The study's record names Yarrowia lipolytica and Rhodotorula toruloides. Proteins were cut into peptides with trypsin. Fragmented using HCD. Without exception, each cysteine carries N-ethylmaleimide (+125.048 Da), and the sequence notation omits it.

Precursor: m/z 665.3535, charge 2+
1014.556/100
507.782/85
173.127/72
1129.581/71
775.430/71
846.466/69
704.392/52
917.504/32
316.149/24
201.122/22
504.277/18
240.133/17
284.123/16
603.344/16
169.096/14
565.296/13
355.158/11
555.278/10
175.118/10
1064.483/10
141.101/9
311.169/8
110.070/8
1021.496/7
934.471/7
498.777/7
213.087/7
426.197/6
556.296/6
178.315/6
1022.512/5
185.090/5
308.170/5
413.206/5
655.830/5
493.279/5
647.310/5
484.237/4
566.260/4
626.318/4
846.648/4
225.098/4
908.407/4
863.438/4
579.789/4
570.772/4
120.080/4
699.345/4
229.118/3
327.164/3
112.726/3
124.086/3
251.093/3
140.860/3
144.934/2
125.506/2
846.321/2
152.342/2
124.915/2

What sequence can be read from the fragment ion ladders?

The neutral mass of the precursor (m/z 665.3535, 2+) is 1328.692 Da.

y series | from C-terminus | start H2O + H+ (19.018):
y1 175.118: +156.100 = R
y(n) 504.277: +329.159 = a stretch of undetermined residues
y(n) 603.344: +99.067 = V
y(n) 704.392: +101.048 = T
y(n) 775.430: +71.038 = A
y(n) 846.466: +71.036 = A
y(n) 917.504: +71.038 = A
y(n) 1014.556: +97.052 = P
y(n) 1129.581: +115.025 = D
The gap from the last y ion to the whole peptide (MH+) is 200.12, which corresponds to perhaps L/I + S, or T + V (order unknown)

b series | from N-terminus | start H+ (1.007):
b2 201.122: +200.115 = perhaps L/I + S, or T + V (order unknown)
b3 316.149: +115.027 = D
b4 413.206: +97.057 = P
b5 484.237: +71.031 = A
b6 555.278: +71.041 = A
b7 626.318: +71.040 = A

Together the steps give {200.115}DPAAATV{329.159}R, with each open stretch written as its mass.

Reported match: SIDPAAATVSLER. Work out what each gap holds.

SI weighs 200.116, for the gap of 200.115.
SLE weighs 329.159, for the gap of 329.159.
The whole peptide comes to 1328.694 Da, against 1328.692 measured.

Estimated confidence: very strong
Ions assigned: 175.118 -> y1, 504.277 -> y4, 603.344 -> y5, 704.392 -> y6, 775.430 -> y7, 846.466 -> y8, 917.504 -> y9, 1014.556 -> y10, 507.782 -> y10++, 1129.581 -> y11, 565.296 -> y11++, 201.122 -> b2, 316.149 -> b3, 413.206 -> b4, 484.237 -> b5, 555.278 -> b6, 626.318 -> b7, 498.777 -> y10-H2O++, 556.296 -> y11-H2O++, 173.127 -> a2, 141.101 -> int(PA-CO), 169.096 -> int(PA), 185.090 -> int(DP-CO), 213.087 -> int(DP), 229.118 -> int(ID), 240.133 -> int(PAA), 284.123 -> int(DPA), 311.169 -> int(PAAA), 355.158 -> int(DPAA)